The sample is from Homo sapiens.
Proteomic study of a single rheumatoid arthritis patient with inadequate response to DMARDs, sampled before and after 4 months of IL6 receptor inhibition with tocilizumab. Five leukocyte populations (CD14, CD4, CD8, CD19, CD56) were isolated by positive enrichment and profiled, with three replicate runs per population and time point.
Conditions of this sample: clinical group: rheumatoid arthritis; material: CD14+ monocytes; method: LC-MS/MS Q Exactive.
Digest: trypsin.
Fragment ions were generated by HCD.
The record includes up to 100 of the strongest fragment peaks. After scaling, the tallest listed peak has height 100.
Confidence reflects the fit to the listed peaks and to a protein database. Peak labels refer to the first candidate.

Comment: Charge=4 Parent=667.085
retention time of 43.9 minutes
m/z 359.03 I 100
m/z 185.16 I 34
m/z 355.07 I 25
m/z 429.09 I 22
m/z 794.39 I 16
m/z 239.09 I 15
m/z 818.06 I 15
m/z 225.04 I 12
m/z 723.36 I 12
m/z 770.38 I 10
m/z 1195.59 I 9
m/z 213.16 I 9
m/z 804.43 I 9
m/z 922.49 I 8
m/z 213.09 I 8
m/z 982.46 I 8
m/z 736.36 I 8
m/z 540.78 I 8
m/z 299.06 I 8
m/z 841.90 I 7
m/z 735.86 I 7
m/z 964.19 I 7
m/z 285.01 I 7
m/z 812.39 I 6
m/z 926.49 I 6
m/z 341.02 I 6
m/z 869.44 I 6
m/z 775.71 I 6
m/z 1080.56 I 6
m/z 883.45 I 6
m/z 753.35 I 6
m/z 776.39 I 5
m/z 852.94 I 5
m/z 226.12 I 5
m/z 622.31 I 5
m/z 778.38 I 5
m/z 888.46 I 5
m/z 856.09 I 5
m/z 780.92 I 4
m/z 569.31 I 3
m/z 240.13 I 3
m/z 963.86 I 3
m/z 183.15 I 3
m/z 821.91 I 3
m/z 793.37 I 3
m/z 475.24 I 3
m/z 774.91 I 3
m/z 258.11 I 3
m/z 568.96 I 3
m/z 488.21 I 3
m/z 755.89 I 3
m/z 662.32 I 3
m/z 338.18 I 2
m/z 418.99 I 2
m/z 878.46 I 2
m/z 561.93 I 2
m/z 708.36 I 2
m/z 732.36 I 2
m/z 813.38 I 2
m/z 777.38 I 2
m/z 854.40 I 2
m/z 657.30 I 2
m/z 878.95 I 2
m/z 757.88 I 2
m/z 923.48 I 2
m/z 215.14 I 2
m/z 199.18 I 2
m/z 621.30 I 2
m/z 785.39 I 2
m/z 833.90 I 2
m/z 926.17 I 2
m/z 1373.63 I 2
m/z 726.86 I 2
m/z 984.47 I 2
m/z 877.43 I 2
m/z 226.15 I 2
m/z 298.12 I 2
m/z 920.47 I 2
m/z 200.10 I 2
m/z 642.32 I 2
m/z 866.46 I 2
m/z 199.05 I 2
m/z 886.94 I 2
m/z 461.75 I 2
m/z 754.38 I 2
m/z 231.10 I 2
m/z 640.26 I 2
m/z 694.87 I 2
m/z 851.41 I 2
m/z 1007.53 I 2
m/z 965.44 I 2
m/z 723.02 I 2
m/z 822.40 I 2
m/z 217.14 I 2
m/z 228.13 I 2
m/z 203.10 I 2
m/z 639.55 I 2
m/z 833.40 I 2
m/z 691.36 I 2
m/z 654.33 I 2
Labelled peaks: 185.16 (a2); 794.39 (y6); 818.06 (y21+++); 723.36 (y5); 1195.59 (y10); 213.16 (b2); 922.49 (y7); 982.46 (y17-H2O++); 736.36 (y12++ isotope); 540.78 (y9++); 841.90 (y14++); 735.86 (y12++); 812.39 (b15-H2O++); 869.44 (b8); 1080.56 (y9); 776.39 (b21+++); 622.31 (y4); 778.38 (y6-NH3 isotope); 793.37 (y13++); 475.24 (y3); 662.32 (y11++); 338.18 (y2); 732.36 (y19+++); 777.38 (y6-NH3); 833.90 (y14-NH3++ isotope); 726.86 (b13-NH3++); 461.75 (y7++); 833.40 (y14-NH3++)
Candidate: VIQEGRGELPDFQDGTKATFHYR with an M+1 precursor (probable, 90%)
Backbone bonds with an ion: 15 of 22; Species: Homo sapiens; Observed mass: 2664.311 Da (M+1 peak); Order taken from the database: V1-I2, Q3-E4, G5-E8, G15-T16, Y22-R23